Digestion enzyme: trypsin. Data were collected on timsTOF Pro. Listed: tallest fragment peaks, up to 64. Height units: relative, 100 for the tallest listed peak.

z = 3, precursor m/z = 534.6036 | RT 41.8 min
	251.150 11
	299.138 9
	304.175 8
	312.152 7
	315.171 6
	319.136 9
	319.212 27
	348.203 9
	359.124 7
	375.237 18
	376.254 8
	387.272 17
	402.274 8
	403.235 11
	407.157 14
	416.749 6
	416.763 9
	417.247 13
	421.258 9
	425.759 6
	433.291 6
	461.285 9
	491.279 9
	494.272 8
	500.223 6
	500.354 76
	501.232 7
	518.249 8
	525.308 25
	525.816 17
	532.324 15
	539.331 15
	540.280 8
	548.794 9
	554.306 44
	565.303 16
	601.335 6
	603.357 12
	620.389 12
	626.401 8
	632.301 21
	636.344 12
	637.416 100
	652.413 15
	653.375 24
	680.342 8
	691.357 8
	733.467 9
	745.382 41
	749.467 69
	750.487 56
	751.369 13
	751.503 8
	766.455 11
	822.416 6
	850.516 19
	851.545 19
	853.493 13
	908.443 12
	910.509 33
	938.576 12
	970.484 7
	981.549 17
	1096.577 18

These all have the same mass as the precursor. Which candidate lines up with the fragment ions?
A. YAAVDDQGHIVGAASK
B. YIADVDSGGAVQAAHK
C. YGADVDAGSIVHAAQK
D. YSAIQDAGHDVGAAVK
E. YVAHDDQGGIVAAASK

Best fit: C

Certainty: near certain
Identified fragments: 417.247 [y4]; 554.306 [y5 +H]; 653.375 [y6 +V]; 766.455 [y7 +I]; 853.493 [y8 +S]; 910.509 [y9 +G]; 981.549 [y10 +A]; 491.279 [y10^2]; 1096.577 [y11 +D]; 548.794 [y11^2]; 691.357 [y14^2 +ADV]; 407.157 [b4]; 636.344 [y6-17]; 540.280 [y11-17^2]; 421.258 [internal-IVHA]